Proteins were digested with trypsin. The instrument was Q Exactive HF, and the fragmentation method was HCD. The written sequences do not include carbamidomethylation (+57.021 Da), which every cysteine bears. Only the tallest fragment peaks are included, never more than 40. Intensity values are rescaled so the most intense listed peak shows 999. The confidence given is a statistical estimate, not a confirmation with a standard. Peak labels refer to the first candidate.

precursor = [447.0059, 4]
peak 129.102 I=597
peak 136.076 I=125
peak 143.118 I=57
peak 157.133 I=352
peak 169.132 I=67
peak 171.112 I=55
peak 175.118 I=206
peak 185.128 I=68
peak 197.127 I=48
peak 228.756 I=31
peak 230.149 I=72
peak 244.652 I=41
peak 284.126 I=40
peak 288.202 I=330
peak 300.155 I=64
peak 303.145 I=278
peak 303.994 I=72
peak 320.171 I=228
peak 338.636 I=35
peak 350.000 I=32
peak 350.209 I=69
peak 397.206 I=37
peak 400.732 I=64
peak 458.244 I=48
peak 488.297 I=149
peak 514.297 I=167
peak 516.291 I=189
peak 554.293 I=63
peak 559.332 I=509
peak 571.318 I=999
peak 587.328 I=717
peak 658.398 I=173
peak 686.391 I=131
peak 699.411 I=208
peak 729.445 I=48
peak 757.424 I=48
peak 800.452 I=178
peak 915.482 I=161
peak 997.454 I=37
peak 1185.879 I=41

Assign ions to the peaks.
{"y1": 175.118, "y2": 288.202, "y4": 514.297, "y5": 571.318, "y6": 699.411, "y6++": 350.209, "y7": 800.452, "y7++": 400.732, "y8": 915.482, "y8++": 458.244, "b2": 320.171, "b4": 516.291, "b5": 587.328, "b6": 686.391, "b7": 757.424, "y5-NH3": 554.293, "b2-NH3": 303.145, "a4": 488.297, "a5": 559.332, "a6": 658.398, "VA-CO internal": 143.118, "AL-CO internal": 157.133, "PV-CO internal": 169.132, "VA internal": 171.112, "AL internal": 185.128, "PV internal": 197.127, "TK internal": 230.149, "ALD internal": 300.155, "GPEI internal": 397.206, "imm Y": 136.076}

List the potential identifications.
YRPVAVALDTKGPEIR
Match probability: 99%

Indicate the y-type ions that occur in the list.
y1, y2, y4, y5, y6, y7 and y8.